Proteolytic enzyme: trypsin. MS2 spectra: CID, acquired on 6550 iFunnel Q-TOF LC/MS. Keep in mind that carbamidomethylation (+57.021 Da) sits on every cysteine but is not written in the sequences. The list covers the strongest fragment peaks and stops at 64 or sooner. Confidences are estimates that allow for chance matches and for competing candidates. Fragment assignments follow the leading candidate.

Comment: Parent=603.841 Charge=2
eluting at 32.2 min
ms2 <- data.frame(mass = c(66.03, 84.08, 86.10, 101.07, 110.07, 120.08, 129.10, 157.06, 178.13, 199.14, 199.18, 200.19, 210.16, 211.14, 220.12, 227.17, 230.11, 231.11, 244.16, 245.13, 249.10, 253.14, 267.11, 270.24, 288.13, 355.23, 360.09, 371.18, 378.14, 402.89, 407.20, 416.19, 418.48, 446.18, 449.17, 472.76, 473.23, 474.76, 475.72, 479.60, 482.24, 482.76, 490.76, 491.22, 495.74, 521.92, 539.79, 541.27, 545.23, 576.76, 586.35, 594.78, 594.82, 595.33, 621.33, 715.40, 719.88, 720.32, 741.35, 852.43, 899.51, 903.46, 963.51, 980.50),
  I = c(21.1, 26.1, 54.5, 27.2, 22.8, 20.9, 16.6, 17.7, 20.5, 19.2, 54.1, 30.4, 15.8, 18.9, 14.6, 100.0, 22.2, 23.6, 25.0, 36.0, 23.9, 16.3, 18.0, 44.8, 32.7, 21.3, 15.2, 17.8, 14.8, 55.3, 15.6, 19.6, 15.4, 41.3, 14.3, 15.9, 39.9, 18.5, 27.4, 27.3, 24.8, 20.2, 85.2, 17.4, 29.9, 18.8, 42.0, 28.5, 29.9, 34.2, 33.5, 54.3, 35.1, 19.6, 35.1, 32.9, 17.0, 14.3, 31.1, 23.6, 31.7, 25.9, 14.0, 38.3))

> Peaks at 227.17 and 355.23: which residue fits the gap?
The gap is 128.06, which matches glutamine (Q), residue mass 128.06.

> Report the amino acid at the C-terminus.
That is lysine (K).

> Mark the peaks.
- y4, 586.35
- y5, 715.40
- y7, 980.50
- y7²⁺, 490.76
- b2, 227.17
- b3, 355.23
- b5, 621.33
- b7, 963.51
- y7-NH3²⁺, 482.24
- a2, 199.18
- p-NH3²⁺, 595.33
- imm. K-NH3, 84.08
- imm. L/I, 86.10

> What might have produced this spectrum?
- LIQHEWRPK (0.90)

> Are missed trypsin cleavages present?
Zero.